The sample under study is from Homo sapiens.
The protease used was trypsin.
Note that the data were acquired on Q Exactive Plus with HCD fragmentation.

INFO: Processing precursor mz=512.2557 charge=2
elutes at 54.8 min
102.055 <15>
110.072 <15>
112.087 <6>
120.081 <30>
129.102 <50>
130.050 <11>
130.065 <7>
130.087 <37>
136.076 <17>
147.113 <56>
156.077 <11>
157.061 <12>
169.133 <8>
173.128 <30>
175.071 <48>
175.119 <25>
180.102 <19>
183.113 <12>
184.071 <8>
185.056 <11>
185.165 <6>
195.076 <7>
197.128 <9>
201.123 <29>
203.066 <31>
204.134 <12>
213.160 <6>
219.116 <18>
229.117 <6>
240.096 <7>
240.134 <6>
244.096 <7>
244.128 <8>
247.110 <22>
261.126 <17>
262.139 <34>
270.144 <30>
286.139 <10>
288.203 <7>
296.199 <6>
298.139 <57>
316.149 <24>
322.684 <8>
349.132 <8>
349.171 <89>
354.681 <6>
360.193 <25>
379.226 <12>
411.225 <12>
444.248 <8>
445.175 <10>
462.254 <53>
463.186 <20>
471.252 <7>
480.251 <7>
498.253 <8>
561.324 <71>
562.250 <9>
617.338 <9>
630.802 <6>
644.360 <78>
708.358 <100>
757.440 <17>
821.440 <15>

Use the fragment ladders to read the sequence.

At charge 2+, a precursor m/z of 512.2557 gives a neutral mass of 1022.497 Da.

Take water plus a proton (19.018) as the start and read the y series from the C-terminus:
y1 147.113: +128.095 = K
y2 262.139: +115.026 = D
y3 349.171: +87.032 = S
y4 462.254: +113.083 = L/I
y5 561.324: +99.070 = V
y6 708.358: +147.034 = M(+15.99)
y7 821.440: +113.082 = L/I
Delta mass, final y ion to intact peptide (MH+): 202.06 = a gap that fits A + M, or D + S (order open)

With a proton (1.007) as the starting point, the b ladder from the N-terminus reads:
b2 203.066: +202.059 = a gap that fits A + M, or D + S (order open)
b3 316.149: +113.083 = L/I
b4 463.186: +147.037 = M(+15.99)
b5 562.250: +99.064 = V

Sequence with mass gaps: <gap 202.059>LM(+15.99)VLSDK. I and L are not distinguished.

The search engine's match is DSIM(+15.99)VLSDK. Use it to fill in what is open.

Gap 202.059 -> DS (202.059)
The peptide's calculated mass is 1022.495 Da.

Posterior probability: 99%
Peak assignments: 147.113 = y1 | 262.139 = y2 | 349.171 = y3 | 462.254 = y4 | 561.324 = y5 | 708.358 = y6 | 354.681 = y6++ | 821.440 = y7 | 411.225 = y7++ | 203.066 = b2 | 316.149 = b3 | 463.186 = b4 | 562.250 = b5 | 129.102 = y1-H2O | 130.087 = y1-NH3 | 244.128 = y2-H2O | 444.248 = y4-H2O | 644.360 = y6-CH4SO | 322.684 = y6-CH4SO++ | 757.440 = y7-CH4SO | 379.226 = y7-CH4SO++ | 185.056 = b2-H2O | 298.139 = b3-H2O | 445.175 = b4-H2O | 498.253 = b5-CH4SO | 175.071 = a2 | 480.251 = precursor-CH4SO++ | 173.128 = internal-SI-CO | 183.113 = internal-SI-H2O | 185.165 = internal-VL-CO | 201.123 = internal-SI | 213.160 = internal-VL | 219.116 = internal-M(+15.99)V-CO | 247.110 = internal-M(+15.99)V | 261.126 = internal-IM(+15.99) | 360.193 = internal-IM(+15.99)V